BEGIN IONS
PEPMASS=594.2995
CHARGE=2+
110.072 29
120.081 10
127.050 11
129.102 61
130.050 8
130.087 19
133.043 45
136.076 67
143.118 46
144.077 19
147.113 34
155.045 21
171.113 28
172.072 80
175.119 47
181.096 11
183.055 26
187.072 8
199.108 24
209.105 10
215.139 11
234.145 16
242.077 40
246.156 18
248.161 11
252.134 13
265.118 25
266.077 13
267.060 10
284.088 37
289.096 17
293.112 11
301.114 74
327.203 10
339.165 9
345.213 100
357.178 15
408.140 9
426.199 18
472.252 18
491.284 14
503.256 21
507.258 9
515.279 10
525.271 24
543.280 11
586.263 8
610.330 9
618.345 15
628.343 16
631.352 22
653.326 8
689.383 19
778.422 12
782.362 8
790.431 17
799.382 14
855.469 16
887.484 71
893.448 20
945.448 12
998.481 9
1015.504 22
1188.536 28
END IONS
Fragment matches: [(147.113, "y(1) +K"), (248.161, "y(2) +T"), (345.213, "y(3) +P"), (618.345, "y(6) +SSV"), (689.383, "y(7) +A"), (790.431, "y(8) +T"), (887.484, "y(9) +P"), (172.072, "b(2) +NG"), (301.114, "b(3) +E"), (129.102, "y(1)-H2O"), (130.087, "y(1)-NH3"), (327.203, "y(3)-H2O"), (155.045, "b(2)-NH3"), (284.088, "b(3)-NH3"), (144.077, "a(2)"), (357.178, "int PTAS"), (543.280, "int PTASSV")]
First choice: NGEPTASSVPTK 0.99
Modifications: none | Elemental formula: C49H82N14O20 | Calculated mass: 1186.5830 Da | Bonds covered: 8 of 11 | Protein's organism: Spodoptera frugiperda

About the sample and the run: The study's record names Spodoptera frugiperda and Trichoplusia ni. Recorded for this sample: strain: Sf21; material: cells; extract: tryptic peptides, high pH reversed-phase prefractionated; method: MaxQuant Andromeda peak list, HCD FTMS. Proteins were proteolysed with trypsin. The peak lists were processed by MaxQuant, which moves fragments of known charge to their 1+ m/z.